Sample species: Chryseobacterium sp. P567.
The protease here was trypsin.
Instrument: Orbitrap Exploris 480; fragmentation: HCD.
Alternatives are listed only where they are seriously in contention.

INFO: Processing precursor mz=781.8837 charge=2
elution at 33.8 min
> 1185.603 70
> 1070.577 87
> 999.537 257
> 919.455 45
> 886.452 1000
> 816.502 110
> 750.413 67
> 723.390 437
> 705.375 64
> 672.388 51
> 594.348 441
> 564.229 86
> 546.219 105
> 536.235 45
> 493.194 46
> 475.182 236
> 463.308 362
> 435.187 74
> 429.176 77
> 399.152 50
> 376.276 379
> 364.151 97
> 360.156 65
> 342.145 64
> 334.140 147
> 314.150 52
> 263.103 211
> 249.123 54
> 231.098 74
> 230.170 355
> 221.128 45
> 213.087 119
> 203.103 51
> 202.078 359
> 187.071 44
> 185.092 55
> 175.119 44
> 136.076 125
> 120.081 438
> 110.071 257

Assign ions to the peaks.
120.081 = immonium F, 136.076 = immonium Y, 187.071 = DA internal, 203.103 = a2, 213.087 = b2-H2O, 221.128 = TF-CO internal, 230.170 = cleaved tag, 231.098 = b2, 249.123 = TF internal, 263.103 = FD internal, 334.140 = FDA internal, 360.156 = b3-H2O, 364.151 = TFD internal, 376.276 = y1, 435.187 = TFDA internal, 463.308 = y2, 475.182 = b4-H2O, 493.194 = b4, 536.235 = a5, 546.219 = b5-H2O, 564.229 = b5, 594.348 = y3, 705.375 = y4-H2O, 723.390 = y4, 886.452 = y5, 999.537 = y6, 1070.577 = y7, 1185.603 = y8

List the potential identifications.
ETFDAIYEMSK[TMT6plex] [0.99]

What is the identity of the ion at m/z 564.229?
What appears at m/z 564.229 is b5, namely the first 5 residues (ETFDA), charge 1+.

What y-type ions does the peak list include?
y1, y2, y3, y4, y5, y6, y7 and y8.

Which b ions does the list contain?
b2, b4 and b5.